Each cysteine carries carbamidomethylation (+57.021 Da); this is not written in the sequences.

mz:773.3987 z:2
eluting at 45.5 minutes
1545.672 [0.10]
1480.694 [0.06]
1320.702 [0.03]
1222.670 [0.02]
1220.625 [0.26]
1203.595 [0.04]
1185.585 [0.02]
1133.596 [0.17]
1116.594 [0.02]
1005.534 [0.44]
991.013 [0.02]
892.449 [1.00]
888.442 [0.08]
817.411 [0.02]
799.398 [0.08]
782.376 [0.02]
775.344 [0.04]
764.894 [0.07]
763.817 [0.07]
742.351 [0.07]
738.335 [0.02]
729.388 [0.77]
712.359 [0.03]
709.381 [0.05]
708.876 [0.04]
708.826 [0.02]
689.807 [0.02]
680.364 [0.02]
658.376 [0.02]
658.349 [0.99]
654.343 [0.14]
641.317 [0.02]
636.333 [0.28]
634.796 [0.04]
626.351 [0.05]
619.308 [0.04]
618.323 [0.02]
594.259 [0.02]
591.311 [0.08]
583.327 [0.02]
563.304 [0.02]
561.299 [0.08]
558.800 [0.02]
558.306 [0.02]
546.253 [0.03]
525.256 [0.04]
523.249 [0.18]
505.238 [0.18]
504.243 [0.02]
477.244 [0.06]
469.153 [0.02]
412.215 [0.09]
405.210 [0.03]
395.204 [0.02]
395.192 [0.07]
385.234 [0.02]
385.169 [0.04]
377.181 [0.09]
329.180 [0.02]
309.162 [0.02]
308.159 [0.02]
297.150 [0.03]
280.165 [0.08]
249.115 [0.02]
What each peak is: y5 561.299, y6 +P 658.349, y7 +A 729.388, y8 +Y 892.449, y9 +L 1005.534, y10 +Q 1133.596, y11 +S 1220.625, y13^2 +PV 708.876, b6 654.343, b7 +Y 817.411, b8 +A 888.442, y6-NH3 641.317, y7-NH3 712.359, y11-NH3 1203.595, b3-H2O 308.159, b4-H2O 395.192, b5-H2O 523.249, b6-H2O 636.333, b7-H2O 799.398, a6 626.351, precursor-NH3^2 764.894, SQL internal 329.180, PGET internal 385.169, QLY internal 405.210, PVSQ internal 412.215, y13^2 isotope 709.381
Peptide candidates:
1) EPVSQLYAPGETVR	0.99
Modifications: none
Elemental formula: C68H108N18O23
Calculated mass: 1544.7835 Da
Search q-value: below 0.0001

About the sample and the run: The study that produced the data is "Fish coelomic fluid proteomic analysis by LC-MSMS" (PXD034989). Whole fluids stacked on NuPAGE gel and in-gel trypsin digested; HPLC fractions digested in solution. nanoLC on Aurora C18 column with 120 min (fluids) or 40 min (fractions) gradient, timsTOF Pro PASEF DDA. The peptides come from proteins digested with trypsin. MS instrument: timsTOF Pro.